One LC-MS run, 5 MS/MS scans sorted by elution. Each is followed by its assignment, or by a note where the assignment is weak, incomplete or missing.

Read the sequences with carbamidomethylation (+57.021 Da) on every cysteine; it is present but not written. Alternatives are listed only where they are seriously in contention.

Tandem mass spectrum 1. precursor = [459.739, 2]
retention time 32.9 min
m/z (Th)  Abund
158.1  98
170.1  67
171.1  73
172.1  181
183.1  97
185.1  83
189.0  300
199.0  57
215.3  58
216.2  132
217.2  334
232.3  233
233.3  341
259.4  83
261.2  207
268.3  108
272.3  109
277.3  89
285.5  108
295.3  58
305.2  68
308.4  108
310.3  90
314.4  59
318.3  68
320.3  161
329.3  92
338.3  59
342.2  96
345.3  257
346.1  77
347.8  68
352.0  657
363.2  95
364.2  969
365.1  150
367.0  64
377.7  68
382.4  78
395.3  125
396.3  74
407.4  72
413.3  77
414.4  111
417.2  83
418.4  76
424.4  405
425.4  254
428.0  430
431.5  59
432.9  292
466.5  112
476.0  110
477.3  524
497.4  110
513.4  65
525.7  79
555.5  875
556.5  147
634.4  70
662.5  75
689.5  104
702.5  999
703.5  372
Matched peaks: 702.5 is y6, 364.2 is b3, 555.5 is y5, 352.0 is y6++, 477.3 is b4, 703.5 is y6 iso1, 217.2 is b2, 189.0 is a2, 345.3 is y3, 232.3 is y2, 365.1 is b3 iso1, 556.5 is y5 iso1, 158.1 is y1-NH3, 215.3 is y2-NH3
Interpretation: SQ[Deamidated]M[Oxidation]LPLGR (probable)
Mods: deamidation on Q2 and oxidation on M3
Bonds covered: 5 of 7
Residues whose order the peaks leave open: S1-Q2, G7-R8

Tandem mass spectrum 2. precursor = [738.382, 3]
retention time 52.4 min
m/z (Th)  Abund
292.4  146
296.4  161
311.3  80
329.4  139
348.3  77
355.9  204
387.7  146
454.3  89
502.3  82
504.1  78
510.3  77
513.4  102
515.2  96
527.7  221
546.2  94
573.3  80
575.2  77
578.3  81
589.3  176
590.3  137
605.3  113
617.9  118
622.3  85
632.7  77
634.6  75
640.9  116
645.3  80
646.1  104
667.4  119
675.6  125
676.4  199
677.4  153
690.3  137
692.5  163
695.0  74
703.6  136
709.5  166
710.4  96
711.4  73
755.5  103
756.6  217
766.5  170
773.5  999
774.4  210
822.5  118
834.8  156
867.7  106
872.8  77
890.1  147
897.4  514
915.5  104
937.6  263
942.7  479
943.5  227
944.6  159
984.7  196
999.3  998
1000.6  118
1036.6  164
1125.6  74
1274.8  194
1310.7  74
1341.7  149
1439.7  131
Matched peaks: 773.5 is y6, 999.3 is y16++, 942.7 is y15++, 774.4 is y6 iso1, 676.4 is y5, 589.3 is b10++, 834.8 is y13++, 890.1 is y14-H2O++, 690.3 is b6-H2O, 1439.7 is b12, 311.3 is b3-H2O
Interpretation: SKLSEYLDIQYVPPEM[Oxidation]RK selected as M+1 (likely) or SKLSEYLDIQYVPP[Oxidation]EMRK selected as M+1 (unlikely)

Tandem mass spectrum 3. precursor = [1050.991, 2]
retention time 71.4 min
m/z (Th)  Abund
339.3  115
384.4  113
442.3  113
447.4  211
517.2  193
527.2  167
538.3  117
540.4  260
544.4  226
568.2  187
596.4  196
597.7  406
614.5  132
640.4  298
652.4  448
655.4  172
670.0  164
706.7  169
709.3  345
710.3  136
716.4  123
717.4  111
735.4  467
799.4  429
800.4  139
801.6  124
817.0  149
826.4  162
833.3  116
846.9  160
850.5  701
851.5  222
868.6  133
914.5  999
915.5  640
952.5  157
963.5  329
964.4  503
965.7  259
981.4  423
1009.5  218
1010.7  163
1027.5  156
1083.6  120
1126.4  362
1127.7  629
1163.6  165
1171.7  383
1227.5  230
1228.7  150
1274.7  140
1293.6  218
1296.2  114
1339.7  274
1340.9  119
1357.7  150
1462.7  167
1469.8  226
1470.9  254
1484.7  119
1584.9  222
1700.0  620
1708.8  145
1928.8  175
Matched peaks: 914.5 is y7, 850.5 is y14++, 915.5 is y7 iso1, 1700.0 is y14, 964.4 is y17++, 735.4 is y12++, 652.4 is y5, 799.4 is y6, 1126.4 is y9, 1339.7 is y11-NH3, 1470.9 is y12 iso1, 1227.5 is y10, 1469.8 is y12, 1584.9 is y13, 1009.5 is y8-H2O, 517.2 is b6, 670.0 is y11-H2O++, 1010.7 is y8-H2O iso1, 1027.5 is y8, 1228.7 is y10 iso1, 1708.8 is b16-NH3, 1274.7 is a13, 800.4 is y6 iso1, 614.5 is y10++ or b7-H2O, 1340.9 is y11-NH3 iso1, 384.4 is b5-H2O
Interpretation: SSGGIDDIETVIN[Deamidated]M[Oxidation]LYNSR (probable) or SSGGIDDIETVINM[Oxidation]LYN[Deamidated]SR (unlikely)
Mods: deamidation on N13 and oxidation on M14
Bonds covered: 10 of 18
Residues whose order the peaks leave open: G3-I5, I8-E9, L15-R19

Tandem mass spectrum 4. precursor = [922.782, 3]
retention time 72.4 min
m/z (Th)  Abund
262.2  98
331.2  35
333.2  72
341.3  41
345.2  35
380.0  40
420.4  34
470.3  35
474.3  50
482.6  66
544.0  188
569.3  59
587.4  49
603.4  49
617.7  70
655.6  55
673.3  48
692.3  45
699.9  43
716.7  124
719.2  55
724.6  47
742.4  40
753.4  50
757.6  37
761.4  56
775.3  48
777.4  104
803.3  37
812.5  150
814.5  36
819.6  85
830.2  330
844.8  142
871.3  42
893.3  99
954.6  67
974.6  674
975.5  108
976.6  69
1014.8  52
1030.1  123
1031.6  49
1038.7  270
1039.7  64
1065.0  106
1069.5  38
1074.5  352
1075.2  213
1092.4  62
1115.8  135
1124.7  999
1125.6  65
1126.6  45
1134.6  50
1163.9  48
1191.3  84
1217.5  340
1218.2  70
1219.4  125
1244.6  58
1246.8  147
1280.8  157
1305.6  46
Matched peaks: 1124.7 is y20++, 974.6 is y17++, 1074.5 is y19++, 1217.5 is y21++, 830.2 is y14++ or y22-H2O+++, 1038.7 is y18++, 812.5 is y21+++, 1115.8 is y20-H2O++, 716.7 is y6 or y19+++, 1065.0 is y19-H2O++, 262.2 is b2, 819.6 is b7, 333.2 is b3, 814.5 is y7-NH3, 331.2 is y2
Interpretation: FNAWTAQSNSASEWLQ[Deamidated]IDLGSQRR (unlikely) or FNAWTAQSN[Deamidated]SASEWLQIDLGSQRR (unlikely) or FNAWTAQSNSASEWLQIDLGSQ[Deamidated]RR (unlikely)

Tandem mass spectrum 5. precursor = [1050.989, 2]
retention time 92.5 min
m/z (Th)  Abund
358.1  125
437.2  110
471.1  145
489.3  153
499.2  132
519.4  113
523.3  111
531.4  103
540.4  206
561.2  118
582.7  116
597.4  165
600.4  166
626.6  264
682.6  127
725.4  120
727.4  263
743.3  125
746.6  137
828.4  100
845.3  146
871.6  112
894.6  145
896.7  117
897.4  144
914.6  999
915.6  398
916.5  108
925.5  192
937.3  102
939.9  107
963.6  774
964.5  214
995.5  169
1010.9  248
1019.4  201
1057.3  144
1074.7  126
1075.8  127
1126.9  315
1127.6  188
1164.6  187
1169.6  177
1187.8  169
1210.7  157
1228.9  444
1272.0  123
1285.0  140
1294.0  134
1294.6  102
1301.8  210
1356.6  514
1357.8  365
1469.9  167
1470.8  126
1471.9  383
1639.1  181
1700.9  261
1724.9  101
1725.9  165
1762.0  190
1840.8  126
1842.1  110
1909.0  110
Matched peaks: 914.6 is y7, 1356.6 is y11, 915.6 is y7 iso1, 1357.8 is y11 iso1, 1126.9 is y9, 727.4 is b8-H2O, 1301.8 is b13, 540.4 is y4, 1169.6 is b12-H2O, 1187.8 is b12, 1469.9 is y12, 1210.7 is y10-NH3, 1470.8 is y12 iso1, 1074.7 is b11, 523.3 is y4-NH3, 1909.0 is b18-H2O, 1724.9 is b16
Interpretation: SSGGIDDIETVINM[Oxidation]LYN[Deamidated]SR (probable) or SSGGIDDIETVIN[Deamidated]M[Oxidation]LYNSR (unlikely)
Mods: oxidation on M14 and deamidation on N17
Bonds covered: 8 of 18
Residues whose order the peaks leave open: S1-D7, E9-T10, M14-L15, N17-R19

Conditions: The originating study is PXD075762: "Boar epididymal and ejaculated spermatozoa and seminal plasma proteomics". The specimen is from Sus scrofa domesticus. Sample details: strain: Pietrain; material: epididymal spermatozoa; health: mature fertile; fraction: gel band 20; extract: SDS extraction, SDS-PAGE in-gel tryptic digest. Protease for the digest: trypsin. These are CID spectra acquired on LTQ Orbitrap Velos. Fragment tolerance: 0.5 m/z.